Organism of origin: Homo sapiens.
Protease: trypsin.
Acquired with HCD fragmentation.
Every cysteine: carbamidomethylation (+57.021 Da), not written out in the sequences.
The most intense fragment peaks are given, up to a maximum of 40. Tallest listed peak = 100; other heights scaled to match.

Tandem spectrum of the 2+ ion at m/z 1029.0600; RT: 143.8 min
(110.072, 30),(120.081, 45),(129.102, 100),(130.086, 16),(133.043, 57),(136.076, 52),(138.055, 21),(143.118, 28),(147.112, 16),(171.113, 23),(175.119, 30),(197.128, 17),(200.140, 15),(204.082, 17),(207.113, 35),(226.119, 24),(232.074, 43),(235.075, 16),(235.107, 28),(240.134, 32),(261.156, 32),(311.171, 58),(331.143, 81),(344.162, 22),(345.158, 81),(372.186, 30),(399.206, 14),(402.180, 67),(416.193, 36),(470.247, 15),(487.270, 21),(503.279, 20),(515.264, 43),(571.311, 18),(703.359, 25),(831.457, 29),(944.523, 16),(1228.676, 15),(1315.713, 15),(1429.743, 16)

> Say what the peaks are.
| m/z | ion |
|---|---|
| 129.102 | y1-18 |
| 130.086 | y1-17 |
| 133.043 | immonium C(cam) |
| 143.118 | a2 |
| 147.112 | y1 |
| 171.113 | b2 |
| 261.156 | y2 |
| 331.143 | b3 |
| 345.158 | int CAL |
| 372.186 | y3-18 |
| 402.180 | b4 |
| 487.270 | a5 |
| 503.279 | y4 |
| 515.264 | b5 |
| 703.359 | y6 |
| 831.457 | y7 |
| 944.523 | y8 |
| 1228.676 | y12 |
| 1315.713 | y13 |
| 1429.743 | y14 |

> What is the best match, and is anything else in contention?
AVCALLNSGGGIIKAEIENK
How sure: confident